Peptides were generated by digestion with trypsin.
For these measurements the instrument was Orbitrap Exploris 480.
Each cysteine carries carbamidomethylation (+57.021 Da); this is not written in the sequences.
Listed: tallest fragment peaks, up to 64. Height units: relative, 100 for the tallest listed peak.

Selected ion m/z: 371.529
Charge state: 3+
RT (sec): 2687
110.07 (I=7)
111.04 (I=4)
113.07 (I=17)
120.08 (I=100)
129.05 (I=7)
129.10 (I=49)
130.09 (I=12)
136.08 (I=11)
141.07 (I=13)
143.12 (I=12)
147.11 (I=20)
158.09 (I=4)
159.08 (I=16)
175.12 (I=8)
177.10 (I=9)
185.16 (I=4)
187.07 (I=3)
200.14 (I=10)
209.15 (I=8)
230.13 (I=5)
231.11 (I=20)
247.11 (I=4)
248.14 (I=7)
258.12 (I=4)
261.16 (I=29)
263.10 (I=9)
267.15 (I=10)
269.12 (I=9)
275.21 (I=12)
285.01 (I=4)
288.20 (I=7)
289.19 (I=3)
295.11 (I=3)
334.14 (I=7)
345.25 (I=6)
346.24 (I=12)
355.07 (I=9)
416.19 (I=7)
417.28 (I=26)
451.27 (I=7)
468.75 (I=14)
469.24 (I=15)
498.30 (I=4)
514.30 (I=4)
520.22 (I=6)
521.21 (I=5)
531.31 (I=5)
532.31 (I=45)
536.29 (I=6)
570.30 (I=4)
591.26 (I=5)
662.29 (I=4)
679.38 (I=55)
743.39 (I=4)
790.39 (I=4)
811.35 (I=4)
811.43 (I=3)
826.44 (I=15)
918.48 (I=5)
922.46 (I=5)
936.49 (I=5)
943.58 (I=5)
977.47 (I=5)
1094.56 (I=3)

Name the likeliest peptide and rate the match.
GTQFFDAAKK [99%]

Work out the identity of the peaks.
120.08: imm. F, 129.10: y1-H2O, 130.09: y1-NH3, 141.07: b2-H2O, 147.11: y1, 159.08: b2, 187.07: int(DA), 200.14: int(AK), 209.15: y4(2+), 263.10: int(FD), 269.12: b3-H2O, 275.21: y2, 334.14: int(FDA), 346.24: y3, 416.19: b4-H2O, 417.28: y4, 468.75: y8-H2O(2+), 469.24: y8-NH3(2+), 514.30: y5-H2O, 532.31: y5, 679.38: y6, 826.44: y7, 936.49: y8-H2O

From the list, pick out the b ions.
b2.

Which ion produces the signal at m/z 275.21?
m/z 275.21 corresponds to y2, i.e. the last 2 residues (KK), charge 1+.

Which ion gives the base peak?
m/z 120.08 represents imm. F, namely the immonium ion of phenylalanine.

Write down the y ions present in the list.
y1, y2, y3, y4, y5, y6 and y7.